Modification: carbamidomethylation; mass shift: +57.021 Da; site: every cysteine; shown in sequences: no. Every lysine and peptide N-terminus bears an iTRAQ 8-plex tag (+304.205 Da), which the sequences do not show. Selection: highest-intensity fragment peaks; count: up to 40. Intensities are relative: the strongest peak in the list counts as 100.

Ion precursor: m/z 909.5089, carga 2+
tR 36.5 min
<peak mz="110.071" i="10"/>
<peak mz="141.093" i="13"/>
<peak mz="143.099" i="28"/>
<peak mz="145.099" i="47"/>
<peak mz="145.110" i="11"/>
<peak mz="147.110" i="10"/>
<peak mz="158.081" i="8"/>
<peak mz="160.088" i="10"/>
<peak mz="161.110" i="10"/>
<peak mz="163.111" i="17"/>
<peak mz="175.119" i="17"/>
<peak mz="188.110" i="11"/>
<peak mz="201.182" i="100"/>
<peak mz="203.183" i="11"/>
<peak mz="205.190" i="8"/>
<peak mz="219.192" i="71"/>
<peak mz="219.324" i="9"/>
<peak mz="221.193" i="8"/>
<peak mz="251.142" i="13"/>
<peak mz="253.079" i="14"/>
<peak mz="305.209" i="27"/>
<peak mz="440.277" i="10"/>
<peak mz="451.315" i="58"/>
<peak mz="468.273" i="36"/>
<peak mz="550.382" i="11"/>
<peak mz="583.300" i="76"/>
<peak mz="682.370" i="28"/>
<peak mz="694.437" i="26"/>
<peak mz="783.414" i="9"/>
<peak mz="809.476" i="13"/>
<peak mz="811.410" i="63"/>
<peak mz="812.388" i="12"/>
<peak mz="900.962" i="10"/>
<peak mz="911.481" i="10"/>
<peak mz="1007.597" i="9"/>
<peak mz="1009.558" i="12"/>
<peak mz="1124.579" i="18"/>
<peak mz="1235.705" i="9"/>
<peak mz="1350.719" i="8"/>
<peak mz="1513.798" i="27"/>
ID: YDVEVVDGSVK
Est. probability: 99%
Formula: C67[13C]14H132N18[15N]2O26 | Matched intensity: 46% | Bond coverage: 8 of 10 | Organism: Penaeus vannamei | Order not fixed by the main ion series: G8-S9
What each peak is: 451.32 y1, 550.38 y2, 694.44 y4, 809.48 y5, 1007.60 y7, 1235.71 y9, 1350.72 y10, 468.27 b1, 583.30 b2, 682.37 b3, 811.41 b4, 1009.56 b6, 1124.58 b7, 440.28 a1, 783.41 a4, 305.21 tag ion

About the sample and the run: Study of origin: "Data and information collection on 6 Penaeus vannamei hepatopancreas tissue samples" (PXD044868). In terms of species, the sample is from Penaeus vannamei. Recorded for this sample: material: hepatopancreas; treatment: white spot syndrome virus infection; time: 12 h post infection. Protein cleavage by trypsin. Note that the instrument was Q Exactive HF.